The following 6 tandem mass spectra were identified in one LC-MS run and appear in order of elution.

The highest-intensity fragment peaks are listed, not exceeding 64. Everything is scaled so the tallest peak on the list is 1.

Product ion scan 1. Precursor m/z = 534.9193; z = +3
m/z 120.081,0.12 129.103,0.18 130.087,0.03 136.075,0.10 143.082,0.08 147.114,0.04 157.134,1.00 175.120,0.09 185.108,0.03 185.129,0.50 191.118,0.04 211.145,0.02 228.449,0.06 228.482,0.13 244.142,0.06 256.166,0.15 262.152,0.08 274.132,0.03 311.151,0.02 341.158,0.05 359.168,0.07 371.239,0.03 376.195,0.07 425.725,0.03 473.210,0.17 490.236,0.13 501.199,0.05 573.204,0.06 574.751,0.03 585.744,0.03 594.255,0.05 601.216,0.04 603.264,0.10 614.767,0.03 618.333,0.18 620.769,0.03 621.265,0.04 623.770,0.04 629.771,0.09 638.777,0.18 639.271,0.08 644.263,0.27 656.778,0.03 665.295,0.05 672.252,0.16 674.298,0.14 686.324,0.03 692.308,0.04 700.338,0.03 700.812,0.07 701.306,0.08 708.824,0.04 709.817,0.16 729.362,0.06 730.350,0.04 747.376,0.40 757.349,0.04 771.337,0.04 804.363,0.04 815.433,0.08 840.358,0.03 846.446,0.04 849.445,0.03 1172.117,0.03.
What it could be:
1. ALAAAGYDVEKNNSR with an aluminium ion in place of three protons (+23.958 Da) (unlocalised) (confidence 90%)
Identified fragments:
m/z 120.081,0.12[?] 129.103,0.18[?] 130.087,0.03[?] 136.075,0.10[imm. Y] 143.082,0.08[internal-AA] 147.114,0.04[?] 157.134,1.00[a2] 175.120,0.09[y1] 185.108,0.03[?] 185.129,0.50[b2] 191.118,0.04[?] 211.145,0.02[?] 228.449,0.06[?] 228.482,0.13[?] 244.142,0.06[y2-H2O] 256.166,0.15[b3] 262.152,0.08[y2] 274.132,0.03[?] 311.151,0.02[?] 341.158,0.05[?] 359.168,0.07[y3-NH3] 371.239,0.03[?] 376.195,0.07[y3] 425.725,0.03[?] 473.210,0.17[y4-NH3] 490.236,0.13[y4] 501.199,0.05[?] 573.204,0.06[?] 574.751,0.03[y9++] 585.744,0.03[?] 594.255,0.05[y10-H2O++] 601.216,0.04[?] 603.264,0.10[y10++] 614.767,0.03[?] 618.333,0.18[b7] 620.769,0.03[?] 621.265,0.04[?] 623.770,0.04[?] 629.771,0.09[y11-H2O++] 638.777,0.18[y11++] 639.271,0.08[?] 644.263,0.27[?] 656.778,0.03[?] 665.295,0.05[y12-H2O++] 672.252,0.16[?] 674.298,0.14[y12++] 686.324,0.03[?] 692.308,0.04[?] 700.338,0.03[?] 700.812,0.07[y13-H2O++] 701.306,0.08[y13-NH3++] 708.824,0.04[?] 709.817,0.16[y13++] 729.362,0.06[?] 730.350,0.04[?] 747.376,0.40[?] 757.349,0.04[y14-H2O++] 771.337,0.04[y6] 804.363,0.04[?] 815.433,0.08[?] 840.358,0.03[?] 846.446,0.04[?] 849.445,0.03[?] 1172.117,0.03[?].

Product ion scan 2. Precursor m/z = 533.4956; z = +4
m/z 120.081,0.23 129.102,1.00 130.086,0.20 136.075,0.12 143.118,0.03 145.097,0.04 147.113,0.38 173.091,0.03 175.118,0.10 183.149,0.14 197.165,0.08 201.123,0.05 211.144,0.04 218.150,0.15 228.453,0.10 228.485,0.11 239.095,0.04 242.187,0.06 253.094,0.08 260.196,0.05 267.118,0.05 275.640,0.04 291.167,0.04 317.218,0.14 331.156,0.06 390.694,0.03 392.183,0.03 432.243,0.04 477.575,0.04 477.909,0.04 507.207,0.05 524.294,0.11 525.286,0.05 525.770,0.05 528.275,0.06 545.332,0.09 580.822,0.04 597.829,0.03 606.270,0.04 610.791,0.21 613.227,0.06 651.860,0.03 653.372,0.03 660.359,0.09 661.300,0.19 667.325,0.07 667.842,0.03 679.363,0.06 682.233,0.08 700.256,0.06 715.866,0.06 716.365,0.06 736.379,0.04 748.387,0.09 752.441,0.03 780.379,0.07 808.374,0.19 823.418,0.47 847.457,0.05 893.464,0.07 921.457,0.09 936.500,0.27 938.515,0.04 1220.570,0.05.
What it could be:
1. DHSGSESPISDEEERLQSK with an M+1 precursor (confidence 90%)
Identified fragments:
m/z 120.081,0.23[?] 129.102,1.00[y1-H2O] 130.086,0.20[y1-NH3] 136.075,0.12[?] 143.118,0.03[?] 145.097,0.04[?] 147.113,0.38[y1] 173.091,0.03[y3-NH3++] 175.118,0.10[?] 183.149,0.14[?] 197.165,0.08[?] 201.123,0.05[?] 211.144,0.04[?] 218.150,0.15[?] 228.453,0.10[?] 228.485,0.11[?] 239.095,0.04[?] 242.187,0.06[?] 253.094,0.08[b2] 260.196,0.05[?] 267.118,0.05[?] 275.640,0.04[?] 291.167,0.04[?] 317.218,0.14[?] 331.156,0.06[?] 390.694,0.03[?] 392.183,0.03[?] 432.243,0.04[?] 477.575,0.04[y12+++] 477.909,0.04[y12+++ isotope] 507.207,0.05[?] 524.294,0.11[?] 525.286,0.05[?] 525.770,0.05[?] 528.275,0.06[internal-EERL] 545.332,0.09[?] 580.822,0.04[?] 597.829,0.03[?] 606.270,0.04[?] 610.791,0.21[y10++] 613.227,0.06[b6] 651.860,0.03[?] 653.372,0.03[?] 660.359,0.09[?] 661.300,0.19[?] 667.325,0.07[y11++] 667.842,0.03[?] 679.363,0.06[?] 682.233,0.08[b7-H2O] 700.256,0.06[b7] 715.866,0.06[y12++] 716.365,0.06[y12++ isotope] 736.379,0.04[?] 748.387,0.09[?] 752.441,0.03[?] 780.379,0.07[?] 808.374,0.19[?] 823.418,0.47[?] 847.457,0.05[?] 893.464,0.07[?] 921.457,0.09[?] 936.500,0.27[?] 938.515,0.04[?] 1220.570,0.05[y10].

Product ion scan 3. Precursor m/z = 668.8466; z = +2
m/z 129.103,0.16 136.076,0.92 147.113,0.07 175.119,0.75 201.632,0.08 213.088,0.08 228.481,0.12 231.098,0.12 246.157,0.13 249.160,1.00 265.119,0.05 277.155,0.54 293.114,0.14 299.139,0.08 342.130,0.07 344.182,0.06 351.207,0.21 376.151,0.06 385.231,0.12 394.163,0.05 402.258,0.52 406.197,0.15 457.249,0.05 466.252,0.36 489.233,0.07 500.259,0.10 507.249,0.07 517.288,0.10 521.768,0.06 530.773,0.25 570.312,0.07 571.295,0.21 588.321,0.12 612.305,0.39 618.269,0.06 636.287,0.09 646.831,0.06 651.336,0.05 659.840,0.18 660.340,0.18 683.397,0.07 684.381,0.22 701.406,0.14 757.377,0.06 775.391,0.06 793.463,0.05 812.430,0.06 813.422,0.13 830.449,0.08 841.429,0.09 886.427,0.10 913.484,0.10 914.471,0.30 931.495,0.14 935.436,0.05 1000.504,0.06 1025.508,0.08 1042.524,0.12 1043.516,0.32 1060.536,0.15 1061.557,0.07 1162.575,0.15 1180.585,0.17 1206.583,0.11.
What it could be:
1. LYETELADARR (confidence 99%)
Identified fragments:
m/z 129.103,0.16[?] 136.076,0.92[imm. Y] 147.113,0.07[?] 175.119,0.75[y1] 201.632,0.08[?] 213.088,0.08[internal-ET-H2O] 228.481,0.12[?] 231.098,0.12[internal-ET] 246.157,0.13[?] 249.160,1.00[a2] 265.119,0.05[internal-YE-CO] 277.155,0.54[b2] 293.114,0.14[internal-YE] 299.139,0.08[?] 342.130,0.07[?] 344.182,0.06[internal-TEL] 351.207,0.21[y6++] 376.151,0.06[internal-YET-H2O] 385.231,0.12[y3-NH3] 394.163,0.05[internal-YET] 402.258,0.52[y3] 406.197,0.15[b3] 457.249,0.05[y8-H2O++] 466.252,0.36[y8++] 489.233,0.07[b4-H2O] 500.259,0.10[y4-NH3] 507.249,0.07[b4] 517.288,0.10[y4] 521.768,0.06[y9-H2O++] 530.773,0.25[y9++] 570.312,0.07[y5-H2O] 571.295,0.21[y5-NH3] 588.321,0.12[y5] 612.305,0.39[y10++] 618.269,0.06[?] 636.287,0.09[b5] 646.831,0.06[?] 651.336,0.05[?] 659.840,0.18[prec-H2O++] 660.340,0.18[prec-NH3++] 683.397,0.07[y6-H2O] 684.381,0.22[y6-NH3] 701.406,0.14[y6] 757.377,0.06[?] 775.391,0.06[?] 793.463,0.05[?] 812.430,0.06[y7-H2O] 813.422,0.13[y7-NH3] 830.449,0.08[y7] 841.429,0.09[?] 886.427,0.10[?] 913.484,0.10[y8-H2O] 914.471,0.30[y8-NH3] 931.495,0.14[y8] 935.436,0.05[b8] 1000.504,0.06[?] 1025.508,0.08[?] 1042.524,0.12[y9-H2O] 1043.516,0.32[y9-NH3] 1060.536,0.15[y9] 1061.557,0.07[?] 1162.575,0.15[b10] 1180.585,0.17[?] 1206.583,0.11[y10-NH3].

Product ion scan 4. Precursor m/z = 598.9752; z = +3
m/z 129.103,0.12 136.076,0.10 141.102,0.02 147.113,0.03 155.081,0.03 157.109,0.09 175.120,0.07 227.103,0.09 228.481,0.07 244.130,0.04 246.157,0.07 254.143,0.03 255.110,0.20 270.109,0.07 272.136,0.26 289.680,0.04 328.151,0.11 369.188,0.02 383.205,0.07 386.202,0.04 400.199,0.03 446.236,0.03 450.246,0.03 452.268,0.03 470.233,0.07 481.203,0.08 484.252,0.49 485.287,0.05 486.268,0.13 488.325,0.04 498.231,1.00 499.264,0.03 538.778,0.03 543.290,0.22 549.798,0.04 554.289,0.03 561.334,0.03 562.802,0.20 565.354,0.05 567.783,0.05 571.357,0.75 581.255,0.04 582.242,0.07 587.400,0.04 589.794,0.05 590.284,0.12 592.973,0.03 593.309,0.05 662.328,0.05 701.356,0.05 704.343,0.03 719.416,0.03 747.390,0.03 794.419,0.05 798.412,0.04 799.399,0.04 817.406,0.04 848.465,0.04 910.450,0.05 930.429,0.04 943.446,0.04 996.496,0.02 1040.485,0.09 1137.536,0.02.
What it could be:
1. QALRLPGEGGN[Deamidated]GTPAEAR (confidence 85%)
Identified fragments:
m/z 129.103,0.12[?] 136.076,0.10[?] 141.102,0.02[?] 147.113,0.03[?] 155.081,0.03[?] 157.109,0.09[y1-H2O] 175.120,0.07[y1] 227.103,0.09[?] 228.481,0.07[?] 244.130,0.04[?] 246.157,0.07[y2] 254.143,0.03[?] 255.110,0.20[?] 270.109,0.07[?] 272.136,0.26[?] 289.680,0.04[?] 328.151,0.11[?] 369.188,0.02[?] 383.205,0.07[?] 386.202,0.04[?] 400.199,0.03[?] 446.236,0.03[y4] 450.246,0.03[?] 452.268,0.03[?] 470.233,0.07[?] 481.203,0.08[?] 484.252,0.49[?] 485.287,0.05[?] 486.268,0.13[?] 488.325,0.04[?] 498.231,1.00[?] 499.264,0.03[?] 538.778,0.03[b11-H2O++] 543.290,0.22[y5] 549.798,0.04[?] 554.289,0.03[?] 561.334,0.03[?] 562.802,0.20[?] 565.354,0.05[?] 567.783,0.05[b12-NH3++] 571.357,0.75[?] 581.255,0.04[?] 582.242,0.07[?] 587.400,0.04[?] 589.794,0.05[?] 590.284,0.12[?] 592.973,0.03[prec-H2O+++] 593.309,0.05[prec-H2O+++ isotope] 662.328,0.05[?] 701.356,0.05[y7] 704.343,0.03[?] 719.416,0.03[b7-NH3] 747.390,0.03[?] 794.419,0.05[?] 798.412,0.04[y16++] 799.399,0.04[?] 817.406,0.04[?] 848.465,0.04[b8-NH3] 910.450,0.05[?] 930.429,0.04[y10] 943.446,0.04[?] 996.496,0.02[?] 1040.485,0.09[?] 1137.536,0.02[?].

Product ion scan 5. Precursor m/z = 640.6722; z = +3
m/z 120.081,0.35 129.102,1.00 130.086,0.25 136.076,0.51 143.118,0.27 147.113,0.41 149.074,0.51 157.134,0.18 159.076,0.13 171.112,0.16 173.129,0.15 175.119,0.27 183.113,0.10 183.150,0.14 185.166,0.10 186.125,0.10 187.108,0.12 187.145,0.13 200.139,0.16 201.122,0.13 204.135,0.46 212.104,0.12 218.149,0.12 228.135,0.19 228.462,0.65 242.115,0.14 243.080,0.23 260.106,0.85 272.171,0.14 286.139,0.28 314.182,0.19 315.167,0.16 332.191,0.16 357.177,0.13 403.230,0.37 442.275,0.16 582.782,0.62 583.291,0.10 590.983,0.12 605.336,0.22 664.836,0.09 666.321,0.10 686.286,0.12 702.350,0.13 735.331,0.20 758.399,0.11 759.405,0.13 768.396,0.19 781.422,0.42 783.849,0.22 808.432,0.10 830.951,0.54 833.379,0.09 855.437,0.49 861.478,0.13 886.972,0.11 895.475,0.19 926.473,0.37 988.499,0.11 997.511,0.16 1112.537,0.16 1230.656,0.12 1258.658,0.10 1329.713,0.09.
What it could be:
1. MQVSSLQREPFTIAQGK (confidence 90%)
Identified fragments:
m/z 120.081,0.35[imm. F] 129.102,1.00[y1-H2O] 130.086,0.25[y1-NH3] 136.076,0.51[?] 143.118,0.27[?] 147.113,0.41[y1] 149.074,0.51[?] 157.134,0.18[?] 159.076,0.13[?] 171.112,0.16[?] 173.129,0.15[?] 175.119,0.27[?] 183.113,0.10[?] 183.150,0.14[?] 185.166,0.10[?] 186.125,0.10[y2-H2O] 187.108,0.12[y2-NH3] 187.145,0.13[?] 200.139,0.16[?] 201.122,0.13[?] 204.135,0.46[y2] 212.104,0.12[?] 218.149,0.12[?] 228.135,0.19[?] 228.462,0.65[?] 242.115,0.14[?] 243.080,0.23[b2-NH3] 260.106,0.85[b2] 272.171,0.14[?] 286.139,0.28[?] 314.182,0.19[y3-H2O] 315.167,0.16[y3-NH3] 332.191,0.16[y3] 357.177,0.13[?] 403.230,0.37[y4] 442.275,0.16[?] 582.782,0.62[?] 583.291,0.10[?] 590.983,0.12[?] 605.336,0.22[?] 664.836,0.09[?] 666.321,0.10[?] 686.286,0.12[?] 702.350,0.13[?] 735.331,0.20[?] 758.399,0.11[?] 759.405,0.13[b13++] 768.396,0.19[?] 781.422,0.42[y14++] 783.849,0.22[?] 808.432,0.10[?] 830.951,0.54[y15++] 833.379,0.09[?] 855.437,0.49[?] 861.478,0.13[y8] 886.972,0.11[?] 895.475,0.19[?] 926.473,0.37[?] 988.499,0.11[?] 997.511,0.16[?] 1112.537,0.16[?] 1230.656,0.12[?] 1258.658,0.10[?] 1329.713,0.09[?].

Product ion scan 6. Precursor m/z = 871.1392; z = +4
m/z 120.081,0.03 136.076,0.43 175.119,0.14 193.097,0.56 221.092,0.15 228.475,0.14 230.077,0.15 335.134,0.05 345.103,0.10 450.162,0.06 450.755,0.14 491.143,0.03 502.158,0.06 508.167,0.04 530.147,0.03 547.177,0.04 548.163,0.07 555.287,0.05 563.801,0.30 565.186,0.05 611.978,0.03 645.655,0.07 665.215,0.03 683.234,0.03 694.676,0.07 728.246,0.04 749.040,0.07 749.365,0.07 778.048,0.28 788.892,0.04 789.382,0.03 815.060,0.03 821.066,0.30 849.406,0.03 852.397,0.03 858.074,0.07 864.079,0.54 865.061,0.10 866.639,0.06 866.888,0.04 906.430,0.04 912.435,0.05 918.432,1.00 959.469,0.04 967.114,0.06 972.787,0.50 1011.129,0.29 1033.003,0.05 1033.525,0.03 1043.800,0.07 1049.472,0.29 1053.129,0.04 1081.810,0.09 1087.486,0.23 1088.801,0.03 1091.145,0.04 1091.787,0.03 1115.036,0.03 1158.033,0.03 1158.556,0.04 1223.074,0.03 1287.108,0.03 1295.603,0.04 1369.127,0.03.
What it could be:
1. GYNDDYYEESYFTTRTYGEPESAGPSRAVR with an M+1 precursor (confidence 99%)
Identified fragments:
m/z 120.081,0.03[imm. F] 136.076,0.43[imm. Y] 175.119,0.14[y1] 193.097,0.56[a2] 221.092,0.15[b2] 228.475,0.14[?] 230.077,0.15[internal-ND] 335.134,0.05[b3] 345.103,0.10[internal-NDD] 450.162,0.06[b4] 450.755,0.14[y9++] 491.143,0.03[?] 502.158,0.06[?] 508.167,0.04[internal-YNDD] 530.147,0.03[?] 547.177,0.04[b5-H2O] 548.163,0.07[b5-NH3] 555.287,0.05[y11-NH3++] 563.801,0.30[y11++] 565.186,0.05[b5] 611.978,0.03[y17+++] 645.655,0.07[y18+++] 665.215,0.03[?] 683.234,0.03[?] 694.676,0.07[y19+++] 728.246,0.04[b6] 749.040,0.07[y20+++] 749.365,0.07[?] 778.048,0.28[y21+++] 788.892,0.04[y15++] 789.382,0.03[?] 815.060,0.03[?] 821.066,0.30[y22+++] 849.406,0.03[?] 852.397,0.03[?] 858.074,0.07[?] 864.079,0.54[y23+++] 865.061,0.10[?] 866.639,0.06[prec-NH3++++] 866.888,0.04[prec-NH3++++ isotope] 906.430,0.04[?] 912.435,0.05[?] 918.432,1.00[y24+++] 959.469,0.04[y18-NH3++] 967.114,0.06[?] 972.787,0.50[y25+++] 1011.129,0.29[y26+++] 1033.003,0.05[y19-NH3++] 1033.525,0.03[?] 1043.800,0.07[?] 1049.472,0.29[y27+++] 1053.129,0.04[?] 1081.810,0.09[?] 1087.486,0.23[y28+++] 1088.801,0.03[?] 1091.145,0.04[?] 1091.787,0.03[?] 1115.036,0.03[?] 1158.033,0.03[?] 1158.556,0.04[?] 1223.074,0.03[?] 1287.108,0.03[y23-NH3++] 1295.603,0.04[y23++] 1369.127,0.03[?].

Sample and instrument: Derived from Homo sapiens. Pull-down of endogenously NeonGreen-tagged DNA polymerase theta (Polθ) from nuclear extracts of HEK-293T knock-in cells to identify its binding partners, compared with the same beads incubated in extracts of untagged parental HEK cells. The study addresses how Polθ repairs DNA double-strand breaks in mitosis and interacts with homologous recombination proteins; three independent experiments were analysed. Conditions of this sample: strain: HEK-293T; material: nuclear extract; extract: mNeonGreen-Trap immunoprecipitation. Peptides were generated by digestion with trypsin. The fragmentation method was HCD, and the measurements were made on Orbitrap Exploris 480.